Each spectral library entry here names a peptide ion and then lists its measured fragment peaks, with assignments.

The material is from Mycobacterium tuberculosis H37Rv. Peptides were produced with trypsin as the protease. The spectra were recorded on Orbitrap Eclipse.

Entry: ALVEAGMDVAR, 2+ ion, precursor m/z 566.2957
129.102	4	?
136.076	5	?
143.118	6	?
157.133	20	a2
158.092	4	y1-NH3
169.133	4	?
175.119	16	y1
180.113	5	?
181.097	12	?
181.658	4	?
185.129	14	b2
185.164	4	?
187.144	16	?
201.124	8	?
208.108	27	?
209.092	13	?
215.139	8	?
228.098	4	?
229.119	8	?
246.157	5	y2
272.172	5	?
280.167	16	?
284.197	5	b3
308.161	6	?
327.204	4	?
330.192	9	?
345.226	26	y3
351.203	5	?
368.670	4	?
372.189	11	?
379.199	15	?
391.202	24	?
404.187	8	?
419.227	4	?
460.255	6	y4
474.268	31	?
502.248	5	?
525.274	100	?
548.267	4	?
549.296	4	?
557.274	81	?
576.283	10	?
589.297	42	?
621.325	7	?
648.317	18	y6
672.334	17	b7
689.369	6	?
719.352	29	y7
720.378	15	?
736.331	26	?
742.484	4	?
743.371	34	?
749.342	9	?
772.470	4	?
807.370	36	?
816.422	4	?
817.422	7	?
819.457	5	?
842.439	32	?
848.396	34	y8
878.387	6	?
906.437	16	?
916.492	9	?
947.465	17	y9
Reliability: very strong, 99%

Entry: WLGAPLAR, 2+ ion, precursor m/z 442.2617
110.071	7	?
120.081	37	?
129.102	74	?
130.065	9	?
132.080	8	?
136.075	17	?
147.113	7	?
158.092	11	y1-NH3
159.076	8	?
159.091	36	Imm-W
170.060	24	?
171.101	18	?
173.128	10	?
175.119	50	y1
182.129	10	?
183.113	12	?
183.150	9	?
187.087	8	?
189.112	7	?
199.180	10	?
200.141	21	?
201.123	8	?
211.144	7	?
224.103	8	?
235.118	8	?
240.134	13	?
244.165	7	?
249.124	8	?
255.149	36	?
271.177	7	?
272.046	8	?
272.176	36	a2
288.203	21	?
290.114	11	?
307.141	15	?
312.170	6	?
325.150	16	?
340.166	8	?
345.225	6	?
385.258	8	?
402.246	26	?
433.287	8	?
439.268	11	y4-NH3
444.294	16	?
456.293	22	y4
487.300	7	?
488.251	11	?
513.281	15	?
527.331	11	y5
530.316	21	?
543.362	16	?
565.292	9	?
573.798	10	?
584.353	100	y6
597.408	6	?
624.313	7	?
641.340	7	?
643.415	12	?
656.446	24	?
659.349	15	?
697.437	36	y7
712.438	7	?
742.389	8	?
871.425	10	?
Reliability: very strong, 98%

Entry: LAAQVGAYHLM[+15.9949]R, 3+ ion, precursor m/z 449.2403
110.071	20	Imm-H
115.087	9	?
119.049	12	?
120.081	29	?
129.102	10	?
130.065	10	?
130.086	11	?
136.076	34	Imm-Y
143.118	8	?
157.133	55	a2
158.093	9	y1-NH3
169.134	11	?
175.119	51	y1
181.656	17	?
183.076	23	?
183.113	14	?
185.128	35	b2
185.165	12	?
187.108	12	?
200.103	32	?
200.139	9	?
201.124	12	?
254.654	10	y4-CH4SO 2+
258.156	10	y2-CH4SO
271.141	19	int. AAQ
286.653	10	y4 2+
288.204	16	?
330.192	10	?
343.019	9	?
344.017	10	?
345.013	17	?
361.030	15	?
363.025	21	?
371.242	14	y3-CH4SO
400.216	19	y7-CH4SO 2+
401.288	19	?
416.301	9	?
432.214	15	y7 2+
481.749	13	y8 2+
505.267	18	?
508.301	29	y4-CH4SO
514.375	10	?
537.269	20	y9-NH3 2+
537.762	9	?
572.300	15	y4
589.351	11	?
601.396	8	?
631.393	11	?
671.365	25	y5-CH4SO
672.360	12	?
717.402	9	?
727.343	9	?
735.370	11	y5
742.405	18	y6-CH4SO
785.415	8	?
799.426	100	y7-CH4SO
801.443	14	?
802.456	13	?
803.465	13	?
806.404	12	y6
863.420	36	y7
898.494	43	y8-CH4SO
930.552	8	?
962.491	19	y8
Reliability: very strong, 99%